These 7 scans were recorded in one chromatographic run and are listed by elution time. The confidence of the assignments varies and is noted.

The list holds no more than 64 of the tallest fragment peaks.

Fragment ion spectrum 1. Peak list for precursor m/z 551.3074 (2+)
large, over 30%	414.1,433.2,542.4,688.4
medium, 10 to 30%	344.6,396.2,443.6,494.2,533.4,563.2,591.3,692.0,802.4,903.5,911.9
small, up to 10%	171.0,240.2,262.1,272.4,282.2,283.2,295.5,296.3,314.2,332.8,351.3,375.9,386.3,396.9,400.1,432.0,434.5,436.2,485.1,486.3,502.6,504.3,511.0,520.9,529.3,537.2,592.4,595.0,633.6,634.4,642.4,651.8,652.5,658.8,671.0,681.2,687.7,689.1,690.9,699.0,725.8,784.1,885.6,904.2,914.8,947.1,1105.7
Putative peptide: none found

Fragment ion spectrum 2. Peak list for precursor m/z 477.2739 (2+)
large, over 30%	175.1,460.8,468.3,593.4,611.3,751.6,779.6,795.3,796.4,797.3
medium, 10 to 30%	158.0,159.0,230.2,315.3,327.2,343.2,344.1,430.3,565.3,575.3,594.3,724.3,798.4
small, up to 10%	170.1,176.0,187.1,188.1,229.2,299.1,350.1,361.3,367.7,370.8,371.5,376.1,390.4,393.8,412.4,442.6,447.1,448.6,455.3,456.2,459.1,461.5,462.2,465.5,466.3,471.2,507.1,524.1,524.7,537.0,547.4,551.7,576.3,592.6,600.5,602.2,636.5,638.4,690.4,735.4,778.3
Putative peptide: not identified

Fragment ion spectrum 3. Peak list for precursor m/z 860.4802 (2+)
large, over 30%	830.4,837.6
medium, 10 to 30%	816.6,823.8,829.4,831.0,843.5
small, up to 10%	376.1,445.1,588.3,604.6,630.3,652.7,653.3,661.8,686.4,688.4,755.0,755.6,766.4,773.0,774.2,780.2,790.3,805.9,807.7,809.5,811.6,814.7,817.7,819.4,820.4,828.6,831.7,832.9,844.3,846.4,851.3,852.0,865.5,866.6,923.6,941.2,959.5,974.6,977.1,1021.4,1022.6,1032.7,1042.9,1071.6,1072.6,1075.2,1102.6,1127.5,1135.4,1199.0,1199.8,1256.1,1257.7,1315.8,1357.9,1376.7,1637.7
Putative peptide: unknown

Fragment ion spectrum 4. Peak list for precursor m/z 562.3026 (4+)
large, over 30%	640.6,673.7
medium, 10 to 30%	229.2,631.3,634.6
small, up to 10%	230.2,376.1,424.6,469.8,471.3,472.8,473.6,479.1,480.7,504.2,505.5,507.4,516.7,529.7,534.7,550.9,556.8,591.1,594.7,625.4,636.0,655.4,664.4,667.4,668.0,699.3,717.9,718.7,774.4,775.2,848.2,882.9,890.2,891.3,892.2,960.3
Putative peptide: not identified

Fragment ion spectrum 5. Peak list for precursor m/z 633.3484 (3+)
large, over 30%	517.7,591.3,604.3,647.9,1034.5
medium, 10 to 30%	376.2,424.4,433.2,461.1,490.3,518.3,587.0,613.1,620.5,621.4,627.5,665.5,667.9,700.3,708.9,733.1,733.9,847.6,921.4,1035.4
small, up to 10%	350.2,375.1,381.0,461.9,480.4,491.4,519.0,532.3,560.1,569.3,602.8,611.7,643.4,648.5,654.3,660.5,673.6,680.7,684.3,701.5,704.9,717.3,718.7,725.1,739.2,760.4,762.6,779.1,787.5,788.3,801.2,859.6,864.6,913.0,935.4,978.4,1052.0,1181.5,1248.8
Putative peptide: no peptide assigned

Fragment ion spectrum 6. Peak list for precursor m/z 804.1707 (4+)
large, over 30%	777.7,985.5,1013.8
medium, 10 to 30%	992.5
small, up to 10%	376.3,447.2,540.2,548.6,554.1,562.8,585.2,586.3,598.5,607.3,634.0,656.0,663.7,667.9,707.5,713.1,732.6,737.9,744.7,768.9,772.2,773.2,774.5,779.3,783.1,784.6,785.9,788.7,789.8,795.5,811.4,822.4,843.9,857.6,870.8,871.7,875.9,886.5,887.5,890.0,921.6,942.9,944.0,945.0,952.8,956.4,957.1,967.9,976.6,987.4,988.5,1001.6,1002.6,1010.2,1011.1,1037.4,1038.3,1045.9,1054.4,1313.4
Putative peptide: unassigned

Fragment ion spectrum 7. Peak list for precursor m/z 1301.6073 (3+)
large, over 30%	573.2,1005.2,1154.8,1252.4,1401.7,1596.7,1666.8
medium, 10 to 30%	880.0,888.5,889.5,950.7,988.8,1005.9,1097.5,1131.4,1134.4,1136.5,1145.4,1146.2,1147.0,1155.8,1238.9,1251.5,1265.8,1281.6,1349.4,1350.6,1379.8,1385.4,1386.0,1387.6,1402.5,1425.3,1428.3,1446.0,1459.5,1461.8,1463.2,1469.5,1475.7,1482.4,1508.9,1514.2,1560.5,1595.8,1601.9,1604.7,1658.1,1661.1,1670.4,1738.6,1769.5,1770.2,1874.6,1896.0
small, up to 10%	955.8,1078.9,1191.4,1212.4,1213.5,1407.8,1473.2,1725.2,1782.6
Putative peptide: no reliable match

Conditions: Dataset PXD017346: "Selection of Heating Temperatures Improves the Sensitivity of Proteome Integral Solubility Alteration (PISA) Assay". This one is from Homo sapiens. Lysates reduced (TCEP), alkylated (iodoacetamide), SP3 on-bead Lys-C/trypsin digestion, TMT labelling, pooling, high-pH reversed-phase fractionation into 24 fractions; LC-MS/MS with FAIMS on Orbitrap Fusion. Sample details: material: cell line lysate. Proteolysis: trypsin. Mass spectrometer: Orbitrap Fusion. Fragmentation method: CID. Expect fragment mass errors of up to 0.5 m/z.